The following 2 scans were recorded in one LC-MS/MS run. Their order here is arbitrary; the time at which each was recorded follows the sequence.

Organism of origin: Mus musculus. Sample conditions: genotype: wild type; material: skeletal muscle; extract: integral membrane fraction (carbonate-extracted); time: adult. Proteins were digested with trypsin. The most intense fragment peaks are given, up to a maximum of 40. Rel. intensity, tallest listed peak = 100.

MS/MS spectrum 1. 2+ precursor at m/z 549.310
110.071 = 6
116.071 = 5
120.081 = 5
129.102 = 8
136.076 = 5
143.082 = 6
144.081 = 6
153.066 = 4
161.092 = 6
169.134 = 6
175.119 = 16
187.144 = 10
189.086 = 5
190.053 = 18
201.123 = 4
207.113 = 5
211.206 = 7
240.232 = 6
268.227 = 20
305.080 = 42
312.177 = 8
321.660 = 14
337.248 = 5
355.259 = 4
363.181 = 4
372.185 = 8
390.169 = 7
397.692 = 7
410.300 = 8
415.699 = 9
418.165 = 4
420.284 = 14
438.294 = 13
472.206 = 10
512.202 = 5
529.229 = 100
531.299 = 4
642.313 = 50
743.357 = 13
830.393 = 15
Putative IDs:
* [+210.1984]-GSTLGC[+57.0215]HR (highly likely, 90%)
Labelled peaks:
110.071,imm. H
161.092,internal ST-CO
175.119,y1
189.086,internal ST
240.232,a1
268.227,b1
312.177,y2
321.660,y5²⁺
337.248,b2-H2O
355.259,b2
363.181,y6-H2O²⁺
372.185,y6²⁺
415.699,y7²⁺
438.294,b3-H2O
472.206,y3
512.202,y4-NH3
529.229,y4
642.313,y5
743.357,y6
830.393,y7
Eluted at 150.8 min

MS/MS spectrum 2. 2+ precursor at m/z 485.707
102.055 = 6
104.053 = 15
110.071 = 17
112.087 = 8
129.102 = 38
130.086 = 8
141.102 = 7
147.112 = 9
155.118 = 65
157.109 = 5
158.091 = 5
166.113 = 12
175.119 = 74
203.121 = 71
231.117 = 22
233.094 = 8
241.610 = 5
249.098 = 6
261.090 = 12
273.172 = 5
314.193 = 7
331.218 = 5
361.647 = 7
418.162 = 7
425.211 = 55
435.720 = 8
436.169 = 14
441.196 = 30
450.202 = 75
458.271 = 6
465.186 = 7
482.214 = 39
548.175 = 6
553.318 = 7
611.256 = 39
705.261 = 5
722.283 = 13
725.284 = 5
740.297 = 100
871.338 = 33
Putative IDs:
* VMEEC[+47.9847]RR (highly likely, 90%)
Labelled peaks:
102.055,imm. E
104.053,imm. M
112.087,imm. R-NH3
157.109,y1-H2O
158.091,y1-NH3
175.119,y1
203.121,a2
231.117,b2
233.094,internal ME-CO
261.090,internal ME
314.193,y2-NH3
331.218,y2
361.647,y5-H2O²⁺
436.169,y6²⁺
465.186,y3-NH3
482.214,y3
611.256,y4
722.283,y5-H2O
740.297,y5
871.338,y6
Eluted at 20.9 min